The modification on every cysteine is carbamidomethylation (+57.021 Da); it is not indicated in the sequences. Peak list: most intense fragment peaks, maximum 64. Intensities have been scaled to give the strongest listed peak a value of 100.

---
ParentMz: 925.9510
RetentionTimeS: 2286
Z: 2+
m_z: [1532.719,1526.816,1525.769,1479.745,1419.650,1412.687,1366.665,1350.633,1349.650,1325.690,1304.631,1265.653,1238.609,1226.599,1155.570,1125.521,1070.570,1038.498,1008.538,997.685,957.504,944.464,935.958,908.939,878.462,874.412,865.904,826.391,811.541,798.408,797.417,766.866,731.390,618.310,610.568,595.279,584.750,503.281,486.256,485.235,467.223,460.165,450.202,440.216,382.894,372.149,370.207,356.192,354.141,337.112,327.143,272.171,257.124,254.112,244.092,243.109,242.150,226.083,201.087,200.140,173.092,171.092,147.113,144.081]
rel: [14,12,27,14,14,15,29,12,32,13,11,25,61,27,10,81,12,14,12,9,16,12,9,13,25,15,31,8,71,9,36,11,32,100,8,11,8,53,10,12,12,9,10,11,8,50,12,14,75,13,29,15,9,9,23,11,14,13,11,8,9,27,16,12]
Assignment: ENQLQLSCFIN[Deamidated]QEVK
Confidence in the match: high, 98%
Also possible: none found
Modified residues: deamidation on N11; Chemical formula: C79H127N21O28S; Intensity explained: 53%; Backbone bonds with an ion: 11 of 14; Protein match: Ubiquitin carboxyl-terminal hydrolase 14 (USP14, P54578); Position in protein: 270-284; Species: Homo sapiens
Peak identities: 147.11 y1; 503.28 y4; 618.31 y5; 731.39 y6; 878.46 y7; 1038.50 y8; 1125.52 y9; 1238.61 y10; 1366.67 y11; 1479.75 y12; 244.09 b2; 372.15 b3; 485.24 b4; 486.26 y4-17; 1349.65 y11-17; 226.08 b2-18; 354.14 b3-18; 467.22 b4-18; 595.28 b5-18; 242.15 int QL; 243.11 int NQ; 356.19 int NQL; 370.21 int QLQ

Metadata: Material from Homo sapiens was analysed. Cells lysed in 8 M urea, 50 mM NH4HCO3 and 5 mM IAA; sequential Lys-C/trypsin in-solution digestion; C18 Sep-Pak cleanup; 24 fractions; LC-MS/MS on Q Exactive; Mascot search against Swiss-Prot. Sample conditions: run type: fraction series; strain: MHCC97H; material: cells; health: hepatocellular carcinoma; method: Q Exactive, data-dependent LC-MS/MS; fraction: fraction 4. The fragmentation method was HCD.